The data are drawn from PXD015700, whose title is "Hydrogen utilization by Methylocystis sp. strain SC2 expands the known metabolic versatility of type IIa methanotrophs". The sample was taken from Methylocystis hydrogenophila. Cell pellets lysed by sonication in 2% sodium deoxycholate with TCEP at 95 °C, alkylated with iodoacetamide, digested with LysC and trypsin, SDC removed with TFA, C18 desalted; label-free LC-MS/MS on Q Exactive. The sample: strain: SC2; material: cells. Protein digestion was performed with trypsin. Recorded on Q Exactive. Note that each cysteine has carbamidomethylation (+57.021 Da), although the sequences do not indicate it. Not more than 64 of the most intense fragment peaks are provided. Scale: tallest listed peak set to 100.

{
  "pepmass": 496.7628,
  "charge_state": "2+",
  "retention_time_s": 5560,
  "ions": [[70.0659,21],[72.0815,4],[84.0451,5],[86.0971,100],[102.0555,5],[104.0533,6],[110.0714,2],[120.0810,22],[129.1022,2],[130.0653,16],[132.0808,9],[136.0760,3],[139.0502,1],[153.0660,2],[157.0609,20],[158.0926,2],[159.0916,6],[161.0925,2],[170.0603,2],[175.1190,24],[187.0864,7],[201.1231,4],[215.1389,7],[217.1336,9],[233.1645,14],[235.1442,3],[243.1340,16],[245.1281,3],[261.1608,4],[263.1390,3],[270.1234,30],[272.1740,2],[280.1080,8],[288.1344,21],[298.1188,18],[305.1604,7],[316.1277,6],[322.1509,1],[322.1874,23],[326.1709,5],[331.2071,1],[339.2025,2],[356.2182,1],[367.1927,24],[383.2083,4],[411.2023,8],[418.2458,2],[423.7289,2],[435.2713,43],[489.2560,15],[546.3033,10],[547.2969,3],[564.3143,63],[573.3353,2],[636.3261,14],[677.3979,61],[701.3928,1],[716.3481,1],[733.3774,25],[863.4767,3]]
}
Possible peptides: {"EWLELFR": "very high"}
Modified residues: none; Formula: C48H69N11O12; Monoisotopic mass: 991.5127 Da; Mass error: -1.7 ppm; Residues the ladder does not order: none
Marked peaks: 84.05 (immonium E-H2O), 86.10 (immonium L/I), 102.06 (a1), 120.08 (immonium F), 158.09 (y1-NH3), 159.09 (immonium W), 175.12 (y1), 215.14 (int. LE-CO), 233.16 (int. LF-CO), 243.13 (int. LE), 261.16 (int. LF), 288.13 (a2), 298.12 (b2-H2O), 305.16 (y2-NH3), 316.13 (b2), 322.19 (y2), 339.20 (y5++), 356.22 (int. LEL), 411.20 (b3-H2O), 418.25 (y3-NH3), 423.73 (y6-NH3++), 435.27 (y3), 546.30 (y4-H2O), 564.31 (y4), 677.40 (y5), 863.48 (y6)